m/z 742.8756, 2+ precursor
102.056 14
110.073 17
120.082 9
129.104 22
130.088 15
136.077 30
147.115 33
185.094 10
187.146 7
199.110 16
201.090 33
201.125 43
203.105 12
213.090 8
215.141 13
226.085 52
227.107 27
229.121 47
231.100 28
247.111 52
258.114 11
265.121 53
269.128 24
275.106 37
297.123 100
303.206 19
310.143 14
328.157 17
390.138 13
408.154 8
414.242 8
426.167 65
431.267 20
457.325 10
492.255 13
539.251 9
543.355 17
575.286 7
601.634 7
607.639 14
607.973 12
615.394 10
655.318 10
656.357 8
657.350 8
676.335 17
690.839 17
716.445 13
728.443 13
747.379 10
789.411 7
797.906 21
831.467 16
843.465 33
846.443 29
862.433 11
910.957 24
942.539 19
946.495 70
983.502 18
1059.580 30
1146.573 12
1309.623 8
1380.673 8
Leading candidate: AN[-17.0265]GAEIDDTAIQGVK
Estimated confidence: 0.70
Other candidates: none
Neutral mass: 1483.737 Da
Labelled peaks: 102.056: Imm-E, 129.104: y1-H2O, 130.088: y1-NH3, 147.115: y1, 226.085: b3, 269.128: a4, 297.123: b4, 303.206: y3, 408.154: b5-H2O, 414.242: y4-NH3, 426.167: b5, 431.267: y4, 539.251: b6, 615.394: y6, 716.445: y7, 831.467: y8, 946.495: y9, 1059.580: y10

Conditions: Recorded for this sample: material: bacterial cells; medium: meat simulation medium; time: exponential growth phase. The proteins underwent trypsin digestion. Instrument: Q Exactive HF-X (fragmentation by HCD).